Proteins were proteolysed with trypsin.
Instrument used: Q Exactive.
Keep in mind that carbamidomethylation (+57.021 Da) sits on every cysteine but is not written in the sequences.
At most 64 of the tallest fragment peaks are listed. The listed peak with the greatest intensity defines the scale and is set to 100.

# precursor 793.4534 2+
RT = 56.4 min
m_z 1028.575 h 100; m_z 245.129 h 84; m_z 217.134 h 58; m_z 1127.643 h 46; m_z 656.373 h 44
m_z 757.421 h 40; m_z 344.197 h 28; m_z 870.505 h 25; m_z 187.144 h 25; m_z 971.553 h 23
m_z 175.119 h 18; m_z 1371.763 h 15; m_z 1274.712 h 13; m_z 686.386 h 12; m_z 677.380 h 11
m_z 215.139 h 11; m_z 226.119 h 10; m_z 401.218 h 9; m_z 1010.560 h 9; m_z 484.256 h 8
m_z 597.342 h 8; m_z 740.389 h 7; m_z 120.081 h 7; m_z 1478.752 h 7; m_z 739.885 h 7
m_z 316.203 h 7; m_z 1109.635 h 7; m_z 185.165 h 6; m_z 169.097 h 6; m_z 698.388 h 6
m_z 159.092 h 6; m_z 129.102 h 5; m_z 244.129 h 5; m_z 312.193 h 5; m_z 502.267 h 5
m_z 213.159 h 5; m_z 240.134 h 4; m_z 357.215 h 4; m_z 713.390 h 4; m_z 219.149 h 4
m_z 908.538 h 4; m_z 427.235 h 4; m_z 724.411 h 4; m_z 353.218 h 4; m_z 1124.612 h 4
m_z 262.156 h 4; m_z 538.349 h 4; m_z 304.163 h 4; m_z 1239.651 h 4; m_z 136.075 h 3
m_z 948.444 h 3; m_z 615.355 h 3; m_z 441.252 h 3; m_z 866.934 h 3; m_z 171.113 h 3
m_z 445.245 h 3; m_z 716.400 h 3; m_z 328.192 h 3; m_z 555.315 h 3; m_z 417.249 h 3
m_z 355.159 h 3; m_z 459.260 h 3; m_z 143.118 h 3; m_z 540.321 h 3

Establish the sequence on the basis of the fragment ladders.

With a charge of 2+, the precursor at m/z 793.4534 amounts to 1584.892 Da as a neutral molecule.

The y-ion series, read from the C-terminus, with a start of 19.018 (water plus a proton):
y1 175.119: +156.101 = R
y2 304.163: +129.044 = E
y3 417.249: +113.086 = L/I
y ion 656.373: +239.124 = a stretch that the mass alone does not identify
y ion 757.421: +101.048 = T
y ion 870.505: +113.084 = L/I
y ion 971.553: +101.048 = T
y ion 1028.575: +57.022 = G
y ion 1127.643: +99.068 = V
y ion 1274.712: +147.069 = F
y ion 1371.763: +97.051 = P
From the final y ion to the full peptide (MH+): 214.14 = a gap, perhaps L/I + T

With a proton (1.007) as the starting point, the b ladder from the N-terminus reads:
b2 215.139: +214.132 = a gap, perhaps L/I + T
b3 312.193: +97.054 = P
b4 459.260: +147.067 = F
b ion 615.355: +156.095 = a gap, perhaps R, or G + V
b ion 716.400: +101.045 = T

So far the sequence reads [214.132]PFVGTLT[239.124]LER, with masses in place of the unread parts. Read L as L or I.

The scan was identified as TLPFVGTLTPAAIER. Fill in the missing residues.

214.132 = TL (calculated 214.132)
239.124 = PAA (calculated 239.127)
The peptide's calculated mass is 1584.888 Da.

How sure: very strong, 99%
Assigned peaks: {"120.08": "imm. F", "169.10": "int(PA)", "175.12": "y1+", "187.14": "a2+", "215.14": "b2+", "217.13": "int(PF-CO)", "240.13": "int(PAA)", "245.13": "int(PF)", "304.16": "y2+", "312.19": "b3+", "344.20": "int(PFV)", "353.22": "int(PAAI)", "401.22": "int(PFVG)", "417.25": "y3+", "441.25": "b4-H2O+", "459.26": "b4+", "502.27": "int(PFVGT)", "540.32": "b5-H2O+", "555.32": "y11-H2O++", "597.34": "b6-H2O+", "615.36": "b6+", "656.37": "y6+", "677.38": "y13-H2O++", "686.39": "y13++", "698.39": "b7-H2O+", "716.40": "b7+", "740.39": "y7-NH3+", "757.42": "y7+", "870.51": "y8+", "971.55": "y9+", "1010.56": "y10-H2O+", "1028.58": "y10+", "1109.64": "y11-H2O+", "1127.64": "y11+", "1274.71": "y12+", "1371.76": "y13+"}